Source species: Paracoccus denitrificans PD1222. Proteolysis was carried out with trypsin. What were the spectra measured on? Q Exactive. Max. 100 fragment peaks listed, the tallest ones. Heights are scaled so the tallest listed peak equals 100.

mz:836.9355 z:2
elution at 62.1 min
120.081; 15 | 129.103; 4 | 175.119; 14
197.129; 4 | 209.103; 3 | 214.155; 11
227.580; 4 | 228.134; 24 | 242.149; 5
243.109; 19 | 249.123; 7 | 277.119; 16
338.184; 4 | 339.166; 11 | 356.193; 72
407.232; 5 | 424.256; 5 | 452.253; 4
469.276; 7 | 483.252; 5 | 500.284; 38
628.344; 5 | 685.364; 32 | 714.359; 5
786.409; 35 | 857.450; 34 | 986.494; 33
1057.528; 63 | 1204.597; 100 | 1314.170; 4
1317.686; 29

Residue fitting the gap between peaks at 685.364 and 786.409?
The gap comes to 101.045. The residue that fits is threonine (T), residue mass 101.048.

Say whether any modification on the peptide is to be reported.
No, nothing to report.

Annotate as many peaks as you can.
y1+ +R 175.119, y4+ +PVE 500.284, y5+ +Q 628.344, y6+ +G 685.364, y7+ +T 786.409, y8+ +A 857.450, y9+ +E 986.494, y10+ +A 1057.528, y11+ +F 1204.597, y12+ +I 1317.686, b2+ +LN 228.134, b3+ +Q 356.193, b4+ +I 469.276, y4-NH3+ 483.252, b3-H2O+ 338.184, b3-NH3+ 339.166, b4-NH3+ 452.253, PV internal 197.129, QI-CO internal 214.155, QI internal 242.149, NQ internal 243.109, imm(F) 120.081

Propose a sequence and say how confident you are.
LNQIFAEATGQPVER
Confidence: 99%
Could also be: none found

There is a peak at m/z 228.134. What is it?
That's b2+ at m/z 228.134, in other words the first 2 residues (LN), charge 1+.

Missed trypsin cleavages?
Zero.

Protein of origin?
ATP-dependent Clp protease proteolytic subunit (clpP, P54414), residues 152 to 166.

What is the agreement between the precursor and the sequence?
Using the theoretical m/z of 836.9363, one obtains an error of -0.9 ppm.